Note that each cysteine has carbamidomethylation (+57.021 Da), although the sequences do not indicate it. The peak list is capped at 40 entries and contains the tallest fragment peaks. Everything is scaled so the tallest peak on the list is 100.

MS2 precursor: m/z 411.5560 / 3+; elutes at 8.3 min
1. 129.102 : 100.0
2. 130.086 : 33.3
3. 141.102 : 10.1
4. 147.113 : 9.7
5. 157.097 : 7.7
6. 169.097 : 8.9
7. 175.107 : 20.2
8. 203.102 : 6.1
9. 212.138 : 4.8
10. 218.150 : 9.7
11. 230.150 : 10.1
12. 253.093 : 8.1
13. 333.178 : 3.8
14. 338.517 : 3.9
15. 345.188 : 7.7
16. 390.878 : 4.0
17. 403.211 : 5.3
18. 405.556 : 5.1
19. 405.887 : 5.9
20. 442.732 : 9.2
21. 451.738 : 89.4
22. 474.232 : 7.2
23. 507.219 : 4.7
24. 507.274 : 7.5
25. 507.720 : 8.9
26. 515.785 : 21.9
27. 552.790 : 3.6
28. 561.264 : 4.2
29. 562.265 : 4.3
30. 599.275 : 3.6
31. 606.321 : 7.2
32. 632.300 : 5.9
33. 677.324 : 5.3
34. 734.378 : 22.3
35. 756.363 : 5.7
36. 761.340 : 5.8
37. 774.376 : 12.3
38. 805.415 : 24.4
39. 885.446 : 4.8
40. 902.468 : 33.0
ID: TTKPAQDRTSK [almost certain]
Monoisotopic mass: 1231.6521 Da
Error: -4.8 ppm
Share of listed intensity explained: 82%
Backbone bonds with an ion: 6 of 10
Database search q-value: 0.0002
From protein: Titin homolog (LOC113500926, A0A7E5WB68)
Location: 2371-2381
Species: Trichoplusia ni
Neutral mass: 1231.646 Da
Residues the ladder does not order: D7-S10
Peaks accounted for: 147.113: y1 | 606.321: y5 | 734.378: y6 | 805.415: y7 | 403.211: y7(2+) | 902.468: y8 | 451.738: y8(2+) | 515.785: y9(2+) | 203.102: b2 | 129.102: y1-H2O | 130.086: y1-NH3 | 885.446: y8-NH3 | 442.732: y8-H2O(2+) | 507.274: y9-NH3(2+) | 157.097: b3-H2O(2+) | 175.107: a2 | 405.556: precursor-H2O(3+) | 141.102: internal PA-CO | 169.097: internal PA | 212.138: internal TK-H2O | 230.150: internal TK | 345.188: internal RTS | 405.887: precursor-H2O(3+) iso1

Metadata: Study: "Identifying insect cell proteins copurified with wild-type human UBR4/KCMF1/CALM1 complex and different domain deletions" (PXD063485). The sample analysed here came from Trichoplusia ni. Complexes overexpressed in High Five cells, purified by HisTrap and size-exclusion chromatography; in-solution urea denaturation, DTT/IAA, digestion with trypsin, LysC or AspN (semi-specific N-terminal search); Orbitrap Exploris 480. The protease here was trypsin. Which instrument and fragmentation? Orbitrap Exploris 480 and HCD.